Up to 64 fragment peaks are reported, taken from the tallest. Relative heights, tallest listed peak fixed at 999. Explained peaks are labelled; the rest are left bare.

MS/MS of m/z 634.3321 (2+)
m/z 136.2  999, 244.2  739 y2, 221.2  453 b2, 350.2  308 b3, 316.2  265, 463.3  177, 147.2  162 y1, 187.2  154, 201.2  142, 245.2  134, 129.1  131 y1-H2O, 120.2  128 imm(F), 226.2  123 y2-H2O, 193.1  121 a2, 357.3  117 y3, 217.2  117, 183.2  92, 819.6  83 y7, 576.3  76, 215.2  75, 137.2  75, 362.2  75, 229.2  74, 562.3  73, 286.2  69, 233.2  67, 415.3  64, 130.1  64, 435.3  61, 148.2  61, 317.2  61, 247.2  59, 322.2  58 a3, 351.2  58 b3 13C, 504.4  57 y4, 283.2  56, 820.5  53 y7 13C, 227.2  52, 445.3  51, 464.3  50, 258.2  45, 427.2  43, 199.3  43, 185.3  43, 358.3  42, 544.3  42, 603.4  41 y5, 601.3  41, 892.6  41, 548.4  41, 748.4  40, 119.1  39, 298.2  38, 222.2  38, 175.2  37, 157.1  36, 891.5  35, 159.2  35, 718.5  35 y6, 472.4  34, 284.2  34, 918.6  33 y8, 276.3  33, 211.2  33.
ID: YGEVTDVFIPK
Confidence: 99%
Modifications: none
Theoretical neutral mass: 1266.6496 Da
Explained intensity: 40%
Cleavages seen: 9 of 10
Protein's organism: Apis mellifera
Order not fixed by the main ion series: Y1-G2

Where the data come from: Species sampled: Apis mellifera. Sample conditions: material: hemocytes; extract: cell-surface tryptic shaving peptides. The proteins had been digested by trypsin. The peptide ions were fragmented by HCD; the mass spectrometer was Orbitrap Exploris 240. Expect fragment mass errors of up to 0.5 m/z.